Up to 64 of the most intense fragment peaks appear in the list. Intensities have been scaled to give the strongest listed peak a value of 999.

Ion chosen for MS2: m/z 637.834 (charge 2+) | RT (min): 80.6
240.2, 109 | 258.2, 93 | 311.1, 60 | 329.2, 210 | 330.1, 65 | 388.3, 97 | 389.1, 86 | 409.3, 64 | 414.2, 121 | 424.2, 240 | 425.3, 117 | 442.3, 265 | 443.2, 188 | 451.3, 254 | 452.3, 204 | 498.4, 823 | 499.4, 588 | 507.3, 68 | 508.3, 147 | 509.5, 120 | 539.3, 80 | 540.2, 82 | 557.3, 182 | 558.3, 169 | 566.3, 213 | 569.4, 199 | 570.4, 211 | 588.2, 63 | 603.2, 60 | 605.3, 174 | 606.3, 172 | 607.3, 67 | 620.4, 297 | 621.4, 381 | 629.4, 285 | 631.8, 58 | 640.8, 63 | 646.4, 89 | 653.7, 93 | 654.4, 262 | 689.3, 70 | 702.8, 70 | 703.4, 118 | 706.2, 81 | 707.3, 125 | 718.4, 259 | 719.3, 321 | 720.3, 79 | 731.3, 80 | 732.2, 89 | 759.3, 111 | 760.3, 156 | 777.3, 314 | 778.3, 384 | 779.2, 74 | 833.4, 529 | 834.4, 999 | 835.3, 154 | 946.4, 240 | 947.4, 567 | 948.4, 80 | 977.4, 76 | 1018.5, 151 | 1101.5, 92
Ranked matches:
#1 GSLALDC[Methylthio]APLLR 0.99
Mods: methylthio (MMTS) blocking on C7
Elemental formula: C54H95N15O16S2
Bonds covered: 6 of 11
Neutral mass: 1273.653 Da
Stretches of unproven order: G1-L3, P9-R12
Marked peaks:
240.2, 109 = b3-H2O | 258.2, 93 = b3 | 311.1, 60 = b4-H2O | 329.2, 210 = b4 | 330.1, 65 = none | 388.3, 97 = none | 389.1, 86 = none | 409.3, 64 = none | 414.2, 121 = a5 | 424.2, 240 = b5-H2O | 425.3, 117 = none | 442.3, 265 = b5 | 443.2, 188 = none | 451.3, 254 = none | 452.3, 204 = none | 498.4, 823 = y4 | 499.4, 588 = none | 507.3, 68 = none | 508.3, 147 = none | 509.5, 120 = none | 539.3, 80 = b6-H2O | 540.2, 82 = none | 557.3, 182 = b6 | 558.3, 169 = none | 566.3, 213 = none | 569.4, 199 = y5 | 570.4, 211 = none | 588.2, 63 = none | 603.2, 60 = none | 605.3, 174 = none | 606.3, 172 = none | 607.3, 67 = none | 620.4, 297 = none | 621.4, 381 = none | 629.4, 285 = none | 631.8, 58 = none | 640.8, 63 = none | 646.4, 89 = none | 653.7, 93 = none | 654.4, 262 = none | 689.3, 70 = b7-NH3 | 702.8, 70 = none | 703.4, 118 = none | 706.2, 81 = b7 | 707.3, 125 = none | 718.4, 259 = y6 | 719.3, 321 = none | 720.3, 79 = none | 731.3, 80 = none | 732.2, 89 = none | 759.3, 111 = b8-H2O | 760.3, 156 = none | 777.3, 314 = b8 | 778.3, 384 = none | 779.2, 74 = none | 833.4, 529 = y7 | 834.4, 999 = none | 835.3, 154 = none | 946.4, 240 = y8 | 947.4, 567 = none | 948.4, 80 = none | 977.4, 76 = none | 1018.5, 151 = none | 1101.5, 92 = none

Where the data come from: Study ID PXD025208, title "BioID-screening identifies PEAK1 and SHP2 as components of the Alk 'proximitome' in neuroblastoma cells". This one is from Homo sapiens. Sample details: strain: neuroblastoma cell line expressing inducible ALK-BirA*; material: cells; extract: streptavidin pull-down of biotinylated proteins. Proteins were digested with trypsin. Fragment spectra were generated by CID and measured on Orbitrap Fusion Lumos. Fragment m/z values are accurate only to about 0.5.